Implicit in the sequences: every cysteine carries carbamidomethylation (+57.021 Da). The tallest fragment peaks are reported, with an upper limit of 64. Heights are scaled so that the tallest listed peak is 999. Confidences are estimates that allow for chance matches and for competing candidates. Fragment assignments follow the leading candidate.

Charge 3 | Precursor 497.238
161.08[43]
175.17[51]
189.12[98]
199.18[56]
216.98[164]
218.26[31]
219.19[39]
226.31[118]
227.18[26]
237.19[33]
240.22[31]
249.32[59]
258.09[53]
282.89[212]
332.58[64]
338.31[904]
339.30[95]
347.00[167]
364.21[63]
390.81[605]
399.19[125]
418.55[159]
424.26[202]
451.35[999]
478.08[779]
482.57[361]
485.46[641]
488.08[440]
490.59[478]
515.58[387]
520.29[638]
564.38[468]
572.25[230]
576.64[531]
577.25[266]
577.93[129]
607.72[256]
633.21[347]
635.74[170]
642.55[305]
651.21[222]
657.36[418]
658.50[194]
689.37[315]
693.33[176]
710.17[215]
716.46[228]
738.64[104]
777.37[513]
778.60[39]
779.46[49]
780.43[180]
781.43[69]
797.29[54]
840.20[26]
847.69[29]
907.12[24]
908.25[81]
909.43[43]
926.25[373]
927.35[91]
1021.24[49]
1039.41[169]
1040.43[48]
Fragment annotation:
175.17 y1 +R
338.31 y2 +Y
451.35 y3 +I
226.31 y3++
564.38 y4 +L
282.89 y4++
693.33 y5 +E
780.43 y6 +S
390.81 y6++
651.21 y10++
189.12 b2 +GM
710.17 b6
797.29 b7 +S
399.19 b7++
926.25 b8 +E
1039.41 b9 +L
520.29 b9++
576.64 b10++ +I
577.93 y9-H2O++
161.08 a2
781.43 y6 13C
927.35 b8 13C
1040.43 b9 13C
Shortlist:
1) GMEQTYSELIYR [99%]
PTMs: none | Matched intensity: 45% | Bond coverage: 7 of 11 | Measured neutral mass: 1488.692 Da

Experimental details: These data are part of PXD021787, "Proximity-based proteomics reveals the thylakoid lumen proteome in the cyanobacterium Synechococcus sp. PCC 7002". Species in the dataset: Synechococcus sp. and Picosynechococcus sp. PCC 7002. The sample: strain: PCC 7002; material: cells; medium: A+ medium, 37 °C, continuous light; treatment: biotin-phenol 2.5 mM 30 min then H2O2 10 mM 1 min (APEX2 labelling); extract: streptavidin enrichment of biotinylated proteins, on-bead trypsin digest. Peptides were generated by digestion with trypsin. The instrument was Q Exactive HF-X. MS2 resolution: low (0.5 m/z tolerance).